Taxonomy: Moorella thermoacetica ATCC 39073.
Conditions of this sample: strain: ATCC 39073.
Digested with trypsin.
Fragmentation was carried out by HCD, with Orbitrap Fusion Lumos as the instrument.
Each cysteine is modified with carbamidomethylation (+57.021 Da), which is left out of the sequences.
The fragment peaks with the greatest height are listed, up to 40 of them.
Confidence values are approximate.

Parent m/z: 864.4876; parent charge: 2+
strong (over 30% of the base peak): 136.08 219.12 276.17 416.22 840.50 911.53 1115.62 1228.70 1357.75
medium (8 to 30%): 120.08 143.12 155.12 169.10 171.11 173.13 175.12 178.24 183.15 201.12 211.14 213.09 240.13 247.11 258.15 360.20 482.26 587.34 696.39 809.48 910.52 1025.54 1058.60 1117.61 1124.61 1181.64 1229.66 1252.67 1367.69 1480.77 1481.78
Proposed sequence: GISIELGFAPLTLPSGR - 99%
PTMs: none
Chemical formula: C79H130N20O23
Precursor mass error: -0.6 ppm
Share of listed intensity explained: 54%
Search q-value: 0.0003
Protein match: Selenocysteine-specific elongation factor (selB, Q46455)
Location: 38-54
Protein's organism: Moorella thermoacetica
Measured neutral mass: 1726.961 Da
Explained peaks: 175.12 y1, 416.22 y4, 840.50 y8, 911.53 y9, 1058.60 y10, 1115.62 y11, 1228.70 y12, 1357.75 y13, 171.11 b2, 258.15 b3, 240.13 b3-H2O, 482.26 b5-H2O, 143.12 a2, 169.10 internal AP, 173.13 internal IS-CO, 183.15 internal PL-CO, 201.12 internal IS, 211.14 internal PL, 120.08 imm. F